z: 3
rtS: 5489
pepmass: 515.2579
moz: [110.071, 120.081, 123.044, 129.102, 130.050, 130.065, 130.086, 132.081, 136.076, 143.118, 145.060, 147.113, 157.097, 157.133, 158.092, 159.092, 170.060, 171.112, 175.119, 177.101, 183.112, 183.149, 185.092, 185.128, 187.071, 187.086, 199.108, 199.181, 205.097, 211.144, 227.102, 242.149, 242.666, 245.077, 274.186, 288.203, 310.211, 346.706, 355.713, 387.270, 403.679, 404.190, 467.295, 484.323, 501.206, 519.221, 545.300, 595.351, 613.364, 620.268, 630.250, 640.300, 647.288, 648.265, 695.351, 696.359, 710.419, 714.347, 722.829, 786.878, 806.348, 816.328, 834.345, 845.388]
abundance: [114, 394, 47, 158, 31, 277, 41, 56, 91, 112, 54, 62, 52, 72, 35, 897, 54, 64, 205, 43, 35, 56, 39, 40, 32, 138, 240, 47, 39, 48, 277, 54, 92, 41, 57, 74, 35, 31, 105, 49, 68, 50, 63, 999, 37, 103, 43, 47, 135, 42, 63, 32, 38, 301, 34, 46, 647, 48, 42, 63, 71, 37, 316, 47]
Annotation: y_1 +R 175.119, y_2 +V 274.186, y_3 +I 387.270, y_4 +P 484.323, y_4²⁺ 242.666, y_5 +E 613.364, y_6 +P 710.419, y_6²⁺ 355.713, b_4 404.190, b_5 +D 519.221, b_6 +E 648.265, b_7 +W 834.345, y_1-NH3 158.092, y_4-NH3 467.295, y_5-H2O 595.351, y_6-H2O²⁺ 346.706, b_5-H2O 501.206, b_6-H2O 630.250, b_7-H2O 816.328, a_6 620.268, a_7 806.348, internal-GS 145.060, internal-PI-CO 183.149, internal-PE-CO 199.108, internal-PI 211.144, internal-PE 227.102, internal-DE 245.077, internal-PIV 310.211, imm. W 159.092
Peptide: KGSMDEWPEPIVR (99%)
Modified residues: none; Monoisotopic mass: 1542.7501 Da; Error: +1.2 ppm

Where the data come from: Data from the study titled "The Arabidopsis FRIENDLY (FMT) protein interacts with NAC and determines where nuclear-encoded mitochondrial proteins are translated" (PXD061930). The sample was sourced from Arabidopsis thaliana. Experimental condition: material: seedlings; time: 8 days growth, 6 h biotin labelling; medium: liquid medium; extract: streptavidin-purified biotinylated proteins, on-bead trypsin digest. The digest was prepared with trypsin. Mass spectrometer used: Q Exactive Plus.